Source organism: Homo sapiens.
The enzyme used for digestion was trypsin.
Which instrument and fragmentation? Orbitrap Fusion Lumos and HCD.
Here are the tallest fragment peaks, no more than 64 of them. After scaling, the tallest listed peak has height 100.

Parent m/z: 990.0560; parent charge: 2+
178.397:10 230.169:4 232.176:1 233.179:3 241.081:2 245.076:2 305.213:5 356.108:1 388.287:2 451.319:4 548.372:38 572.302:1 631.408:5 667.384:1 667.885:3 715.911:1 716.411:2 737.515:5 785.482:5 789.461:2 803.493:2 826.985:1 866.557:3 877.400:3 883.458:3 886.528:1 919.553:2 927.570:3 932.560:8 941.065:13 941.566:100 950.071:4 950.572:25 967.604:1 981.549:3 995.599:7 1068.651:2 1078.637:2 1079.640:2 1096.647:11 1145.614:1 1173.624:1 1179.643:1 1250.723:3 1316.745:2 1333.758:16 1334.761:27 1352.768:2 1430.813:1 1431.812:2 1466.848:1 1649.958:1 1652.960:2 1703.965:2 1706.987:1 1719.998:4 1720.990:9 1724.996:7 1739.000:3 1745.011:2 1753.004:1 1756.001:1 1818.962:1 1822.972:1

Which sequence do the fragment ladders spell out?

Precursor at m/z 990.0560 and 2+, hence neutral mass 1978.097 Da.

y series, C-terminal end first, starting from the mass of water plus a proton (19.018):
y1 451.319: +432.301 = K(+304.21)
y2 548.372: +97.053 = P
y? 883.458: +335.086 = an unread stretch
What remains between the final y ion and the whole peptide (MH+)? 1095.65 = an unread stretch

From the N-terminus, the b series, with one proton (1.007) as its origin:
b1 737.515: +736.508 = K(+304.21) with the terminal +304.21
b2 866.557: +129.042 = E
b3 995.599: +129.042 = E
b4 1096.647: +101.048 = T
b6 1250.723: +154.076 = possibly G + P (order not shown)
What is left from the last b ion to MH+ less water: 710.37 = an unread stretch

b 1250.723 plus y 548.372 differs from the neutral mass plus two protons by 181.02 = T(+79.97)

What the steps support is [TMTpro]-K[TMTpro]EET[154.076]T[Phospho]PK[TMTpro]; they leave the rest open.

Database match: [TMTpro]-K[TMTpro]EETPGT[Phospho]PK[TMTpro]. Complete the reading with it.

- PG: calculated 154.074, observed 154.076
Whole peptide: calculated 1978.096 Da, measured 1978.097.

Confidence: very high
Assigned peaks: cleaved tag = 305.213 | y1 = 451.319 | y2 = 548.372 | y3-H3PO4 = 631.408 | b7-H3PO4++ = 667.384 | b8-H3PO4++ = 715.911 | b8-H3PO4++ isotope = 716.411 | b1 = 737.515 | y5-H3PO4 = 785.482 | b2 = 866.557 | y5 = 883.458 | y6-H3PO4 = 886.528 | precursor-H3PO4++ = 941.065 | a3 = 967.604 | precursor-NH3++ = 981.549 | b3 = 995.599 | a4 = 1068.651 | b4-H2O = 1078.637 | b4-H2O isotope = 1079.640 | b4 = 1096.647 | b6 = 1250.723 | b7-H3PO4 = 1333.758 | b8-H3PO4 = 1430.813 | b8-H3PO4 isotope = 1431.812